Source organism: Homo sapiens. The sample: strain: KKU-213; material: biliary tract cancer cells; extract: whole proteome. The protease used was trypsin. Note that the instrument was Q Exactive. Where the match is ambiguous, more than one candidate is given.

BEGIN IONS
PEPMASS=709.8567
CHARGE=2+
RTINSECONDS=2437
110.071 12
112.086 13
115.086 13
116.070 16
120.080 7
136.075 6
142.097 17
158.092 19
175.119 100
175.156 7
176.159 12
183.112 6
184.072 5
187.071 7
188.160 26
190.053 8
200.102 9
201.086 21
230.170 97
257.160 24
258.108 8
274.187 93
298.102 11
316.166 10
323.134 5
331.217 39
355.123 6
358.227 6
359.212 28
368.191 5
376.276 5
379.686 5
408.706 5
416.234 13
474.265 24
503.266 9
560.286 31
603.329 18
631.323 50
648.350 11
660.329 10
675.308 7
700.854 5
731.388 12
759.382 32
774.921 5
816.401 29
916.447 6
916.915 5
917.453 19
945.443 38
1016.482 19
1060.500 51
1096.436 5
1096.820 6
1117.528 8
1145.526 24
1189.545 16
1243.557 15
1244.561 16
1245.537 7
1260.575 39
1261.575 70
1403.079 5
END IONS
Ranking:
- (+229.16)-EGSGAQGEAEVR (near certain, 99%)
Precursor error: -0.8 ppm
Share of listed intensity explained: 68%
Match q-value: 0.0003
Species: Homo sapiens
Measured neutral mass: 1417.699 Da
Fragment assignments:
* 112.086 = imm. R-NH3
* 158.092 = y1-NH3
* 175.119 = y1
* 187.071 = int GE
* 200.102 = int AQ
* 201.086 = int EA
* 230.170 = intact tag
* 257.160 = y2-NH3
* 258.108 = int GEA
* 274.187 = y2
* 331.217 = a1
* 359.212 = b1
* 416.234 = b2
* 474.265 = y4
* 503.266 = b3
* 560.286 = b4
* 603.329 = a5
* 631.323 = b5
* 660.329 = y6
* 700.854 = precursor-H2O++
* 731.388 = a6
* 759.382 = b6
* 816.401 = b7
* 916.447 = y9
* 917.453 = a8
* 945.443 = b8
* 1016.482 = b9
* 1060.500 = y11
* 1117.528 = a10
* 1145.526 = b10